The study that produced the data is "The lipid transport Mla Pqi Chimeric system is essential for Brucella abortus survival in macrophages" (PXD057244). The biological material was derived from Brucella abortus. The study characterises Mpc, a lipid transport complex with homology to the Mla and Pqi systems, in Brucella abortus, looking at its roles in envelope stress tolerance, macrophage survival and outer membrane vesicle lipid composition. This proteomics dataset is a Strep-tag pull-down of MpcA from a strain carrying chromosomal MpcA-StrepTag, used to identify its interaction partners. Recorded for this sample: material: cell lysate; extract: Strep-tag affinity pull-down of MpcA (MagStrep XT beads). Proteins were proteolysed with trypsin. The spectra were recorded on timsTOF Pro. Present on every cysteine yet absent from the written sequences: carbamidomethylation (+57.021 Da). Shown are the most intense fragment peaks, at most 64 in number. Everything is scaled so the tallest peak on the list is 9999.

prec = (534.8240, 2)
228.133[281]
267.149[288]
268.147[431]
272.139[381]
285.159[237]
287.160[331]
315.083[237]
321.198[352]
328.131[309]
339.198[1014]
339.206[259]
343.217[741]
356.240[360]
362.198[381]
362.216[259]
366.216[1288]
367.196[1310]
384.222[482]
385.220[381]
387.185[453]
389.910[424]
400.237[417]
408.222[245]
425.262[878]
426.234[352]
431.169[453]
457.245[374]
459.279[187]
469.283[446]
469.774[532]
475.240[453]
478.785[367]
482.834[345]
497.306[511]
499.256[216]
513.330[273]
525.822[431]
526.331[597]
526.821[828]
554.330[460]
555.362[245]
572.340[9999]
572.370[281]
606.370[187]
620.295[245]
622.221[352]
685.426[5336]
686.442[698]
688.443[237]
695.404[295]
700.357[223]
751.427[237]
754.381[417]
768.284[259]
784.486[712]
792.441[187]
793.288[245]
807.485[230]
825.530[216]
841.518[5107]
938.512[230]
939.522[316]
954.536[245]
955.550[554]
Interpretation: LNGVIPISGAK 99%
PTMs: none; Molecular formula: C48H85N13O14; Error: -0.4 ppm; Intensity explained: 65%; Bond coverage: 6 of 10; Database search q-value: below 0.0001; Precursor neutral mass: 1067.633 Da; Residues the ladder does not order: P6-I7, S8-K11
Marked peaks: 362.198 [y(4)], 572.340 [y(6)], 685.426 [y(7)], 343.217 [y(7)²⁺], 784.486 [y(8)], 841.518 [y(9)], 955.550 [y(10)], 228.133 [b(2)], 285.159 [b(3)], 384.222 [b(4)], 497.306 [b(5)], 554.330 [y(6)-H2O], 938.512 [y(10)-NH3], 469.283 [y(10)-H2O²⁺], 469.774 [y(10)-NH3²⁺], 267.149 [b(3)-H2O], 366.216 [b(4)-H2O], 367.196 [b(4)-NH3], 525.822 [precursor-H2O²⁺], 426.234 [internal-PISGA]